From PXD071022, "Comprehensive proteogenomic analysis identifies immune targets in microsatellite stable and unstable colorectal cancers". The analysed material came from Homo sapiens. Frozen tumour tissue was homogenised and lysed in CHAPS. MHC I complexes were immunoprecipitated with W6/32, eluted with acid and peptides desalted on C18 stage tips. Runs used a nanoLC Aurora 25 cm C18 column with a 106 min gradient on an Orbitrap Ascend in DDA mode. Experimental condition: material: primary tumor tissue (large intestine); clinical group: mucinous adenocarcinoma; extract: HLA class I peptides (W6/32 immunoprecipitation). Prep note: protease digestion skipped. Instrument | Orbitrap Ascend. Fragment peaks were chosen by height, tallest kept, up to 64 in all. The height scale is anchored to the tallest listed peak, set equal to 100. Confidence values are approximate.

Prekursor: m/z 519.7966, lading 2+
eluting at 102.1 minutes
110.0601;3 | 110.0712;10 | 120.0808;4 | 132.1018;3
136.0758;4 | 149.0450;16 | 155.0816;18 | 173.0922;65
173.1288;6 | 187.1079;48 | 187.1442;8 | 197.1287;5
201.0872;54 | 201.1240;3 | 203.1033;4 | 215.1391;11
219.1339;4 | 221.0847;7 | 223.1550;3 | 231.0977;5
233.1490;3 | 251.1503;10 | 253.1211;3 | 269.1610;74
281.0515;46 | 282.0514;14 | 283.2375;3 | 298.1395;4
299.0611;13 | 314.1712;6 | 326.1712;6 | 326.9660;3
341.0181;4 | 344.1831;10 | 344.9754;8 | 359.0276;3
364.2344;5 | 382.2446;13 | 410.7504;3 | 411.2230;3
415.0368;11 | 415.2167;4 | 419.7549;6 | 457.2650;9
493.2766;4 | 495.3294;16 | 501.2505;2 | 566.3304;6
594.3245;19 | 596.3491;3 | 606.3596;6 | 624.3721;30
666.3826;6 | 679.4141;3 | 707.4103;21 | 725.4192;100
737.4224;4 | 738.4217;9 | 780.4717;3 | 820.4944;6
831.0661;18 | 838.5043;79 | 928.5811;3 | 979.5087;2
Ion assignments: 110.0712 -> immonium H, 132.1018 -> y1, 173.0922 -> a2, 187.1442 -> internal-IT-CO, 197.1287 -> internal-IT-H2O, 201.0872 -> b2, 203.1033 -> internal-TE-CO, 215.1391 -> internal-IT, 231.0977 -> internal-TE, 251.1503 -> y2-H2O, 269.1610 -> y2, 314.1712 -> b3, 326.1712 -> internal-EIT-H2O, 344.1831 -> internal-EIT, 364.2344 -> y3-H2O, 382.2446 -> y3, 410.7504 -> y7-H2O^2, 415.2167 -> b4, 419.7549 -> y7^2, 457.2650 -> internal-ITEL, 493.2766 -> internal-ELIH, 495.3294 -> y4, 606.3596 -> y5-H2O, 624.3721 -> y5, 707.4103 -> y6-H2O, 725.4192 -> y6, 820.4944 -> y7-H2O, 838.5043 -> y7
Best candidate: AEITELIHI 99%
Modifications: none
Molecular formula: C47H79N11O15
Theoretical neutral mass: 1037.5757 Da
Precursor mass error: +2.8 ppm
Intensity explained: 65%
Cleavages seen: 7 of 8
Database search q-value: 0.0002
Source protein: All trans-polyprenyl-diphosphate synthase PDSS2 (PDSS2, Q86YH6)
Species: Homo sapiens
Precursor neutral mass: 1037.579 Da
Order not fixed by the main ion series: A1-E2